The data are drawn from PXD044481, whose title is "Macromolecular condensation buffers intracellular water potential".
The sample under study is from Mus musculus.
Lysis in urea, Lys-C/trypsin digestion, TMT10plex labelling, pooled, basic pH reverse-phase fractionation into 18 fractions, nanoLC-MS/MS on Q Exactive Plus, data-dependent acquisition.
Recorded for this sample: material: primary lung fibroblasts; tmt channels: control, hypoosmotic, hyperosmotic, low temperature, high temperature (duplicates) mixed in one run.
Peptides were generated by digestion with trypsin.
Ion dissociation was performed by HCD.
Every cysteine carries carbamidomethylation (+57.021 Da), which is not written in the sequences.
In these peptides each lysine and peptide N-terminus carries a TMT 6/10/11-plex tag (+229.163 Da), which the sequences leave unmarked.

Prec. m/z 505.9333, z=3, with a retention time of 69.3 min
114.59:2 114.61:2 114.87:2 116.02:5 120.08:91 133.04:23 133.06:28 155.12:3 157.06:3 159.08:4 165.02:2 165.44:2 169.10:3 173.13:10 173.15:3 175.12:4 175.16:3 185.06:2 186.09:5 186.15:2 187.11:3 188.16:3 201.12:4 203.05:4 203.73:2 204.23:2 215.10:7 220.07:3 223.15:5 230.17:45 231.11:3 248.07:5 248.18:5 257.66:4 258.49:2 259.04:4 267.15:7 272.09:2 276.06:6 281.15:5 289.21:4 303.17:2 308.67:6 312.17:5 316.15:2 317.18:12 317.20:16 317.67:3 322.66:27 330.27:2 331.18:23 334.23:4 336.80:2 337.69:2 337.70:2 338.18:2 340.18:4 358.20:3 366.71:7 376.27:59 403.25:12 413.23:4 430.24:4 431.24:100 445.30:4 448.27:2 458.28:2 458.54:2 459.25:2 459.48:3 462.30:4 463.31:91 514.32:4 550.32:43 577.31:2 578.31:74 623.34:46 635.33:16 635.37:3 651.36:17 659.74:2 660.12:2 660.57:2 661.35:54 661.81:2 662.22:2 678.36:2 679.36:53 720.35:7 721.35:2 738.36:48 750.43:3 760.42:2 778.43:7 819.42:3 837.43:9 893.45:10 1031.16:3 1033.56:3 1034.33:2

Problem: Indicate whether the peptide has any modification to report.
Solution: Modifications to report: none.

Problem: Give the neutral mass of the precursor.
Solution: The calculation (m/z − 1.00728) × 3 returns 1514.778 Da.

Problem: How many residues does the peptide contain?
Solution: Residues: 9.

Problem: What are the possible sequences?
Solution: SNFTVDCSK
Match confidence: almost certain, 99%

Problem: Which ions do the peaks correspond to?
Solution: [(376.27, "y1 +K"), (463.31, "y2 +S"), (623.34, "y3 +C"), (312.17, "y3^2"), (738.36, "y4 +D"), (837.43, "y5 +V"), (317.20, "b1 +S"), (431.24, "b2 +N"), (578.31, "b3 +F"), (679.36, "b4 +T"), (778.43, "b5 +V"), (893.45, "b6 +D"), (445.30, "y2-H2O"), (223.15, "y2-H2O^2"), (303.17, "y3-H2O^2"), (720.35, "y4-H2O"), (819.42, "y5-H2O"), (413.23, "b2-H2O"), (661.35, "b4-H2O"), (760.42, "b5-H2O"), (289.21, "a1"), (403.25, "a2"), (550.32, "a3"), (651.36, "a4"), (750.43, "a5"), (173.13, "int. TV-CO"), (187.11, "int. VD-CO"), (201.12, "int. TV"), (215.10, "int. VD"), (220.07, "int. CS-CO"), (248.07, "int. CS"), (276.06, "int. DC"), (316.15, "int. TVD"), (120.08, "immonium F"), (133.04, "immonium C(cam)"), (230.17, "tag ion")]